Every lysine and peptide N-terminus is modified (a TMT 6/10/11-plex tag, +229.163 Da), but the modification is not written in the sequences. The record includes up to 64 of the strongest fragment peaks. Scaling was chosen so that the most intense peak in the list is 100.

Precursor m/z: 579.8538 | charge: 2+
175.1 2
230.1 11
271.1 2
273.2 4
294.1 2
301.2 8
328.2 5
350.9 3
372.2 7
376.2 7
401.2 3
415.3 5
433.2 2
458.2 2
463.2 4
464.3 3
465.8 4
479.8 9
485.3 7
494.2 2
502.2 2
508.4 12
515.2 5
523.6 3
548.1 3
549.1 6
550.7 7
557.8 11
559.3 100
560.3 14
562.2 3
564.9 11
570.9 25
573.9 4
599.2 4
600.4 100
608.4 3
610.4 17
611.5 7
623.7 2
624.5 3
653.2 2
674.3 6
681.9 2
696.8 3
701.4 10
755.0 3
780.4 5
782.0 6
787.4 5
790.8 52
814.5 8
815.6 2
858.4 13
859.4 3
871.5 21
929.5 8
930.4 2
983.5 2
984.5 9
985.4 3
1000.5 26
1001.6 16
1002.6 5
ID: AALDTLGLR
ID confidence: 99%
Modifications: only the fixed ones
Monoisotopic mass: 1157.6971 Da
Error: -3.5 ppm
Intensity explained: 56%
Bond coverage: 8 of 8
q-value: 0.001
Protein match: Uncharacterized protein C6orf47 (C6orf47, O95873)
Location: 204-212
Species: Homo sapiens
What each peak is: y1 +R = 175.1, y4 +LGL = 458.2, y4^2 = 230.1, y5 +T = 559.3, y6 +D = 674.3, y7 +L = 787.4, y8 +A = 858.4, b1 +A = 301.2, b2 +A = 372.2, b3 +L = 485.3, b4 +D = 600.4, b5 +T = 701.4, b6 +L = 814.5, b7 +G = 871.5, b8 +L = 984.5, y3-NH3 = 328.2, a1 = 273.2, p-H2O^2 = 570.9, y5+i = 560.3, b6+i = 815.6, y8+i = 859.4, b8+i = 985.4

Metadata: The sample was prepared from Homo sapiens. Recorded for this sample: material: nuclear lysate; extract: streptavidin enrichment of biotin-tagged chromatin proteins. Proteins were digested with trypsin. Spectra from LTQ Orbitrap, fragmentation method CID. Fragment tolerance: 0.5 m/z.